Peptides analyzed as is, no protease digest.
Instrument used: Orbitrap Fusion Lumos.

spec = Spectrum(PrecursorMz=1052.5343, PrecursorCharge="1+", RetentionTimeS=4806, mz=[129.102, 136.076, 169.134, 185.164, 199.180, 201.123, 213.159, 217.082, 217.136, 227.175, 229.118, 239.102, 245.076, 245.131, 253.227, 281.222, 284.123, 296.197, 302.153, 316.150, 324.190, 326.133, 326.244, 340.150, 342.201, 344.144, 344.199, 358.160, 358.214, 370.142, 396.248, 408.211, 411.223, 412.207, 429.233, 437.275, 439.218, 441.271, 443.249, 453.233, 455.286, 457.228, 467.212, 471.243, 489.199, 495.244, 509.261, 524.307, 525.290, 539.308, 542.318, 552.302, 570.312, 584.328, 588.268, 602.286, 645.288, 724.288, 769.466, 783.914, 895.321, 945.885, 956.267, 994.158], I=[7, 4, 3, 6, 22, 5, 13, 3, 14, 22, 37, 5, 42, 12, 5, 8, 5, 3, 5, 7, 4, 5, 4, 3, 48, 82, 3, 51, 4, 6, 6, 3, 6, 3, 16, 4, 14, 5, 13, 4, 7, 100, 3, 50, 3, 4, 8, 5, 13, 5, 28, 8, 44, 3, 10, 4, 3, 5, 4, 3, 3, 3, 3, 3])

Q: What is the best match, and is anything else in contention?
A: ILDEVIMGY, probability 0.98

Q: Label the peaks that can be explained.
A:
  239.102 y_2 +GY
  370.142 y_3 +M
  227.175 b_2 +IL
  342.201 b_3 +D
  471.243 b_4 +E
  570.312 b_5 +V
  453.233 b_4-18
  552.302 b_5-18
  199.180 a_2
  443.249 a_4
  542.318 a_5
  302.153 int IMG
  326.133 int DEV-18
  340.150 int LDE-18
  344.144 int DEV
  344.199 int VIM
  358.160 int LDE
  457.228 int LDEV
  136.076 immonium Y

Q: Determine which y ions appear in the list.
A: y2 and y3.

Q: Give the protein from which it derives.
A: Kinesin-like protein KIF11 (KIF11, P52732), residues 89 to 97.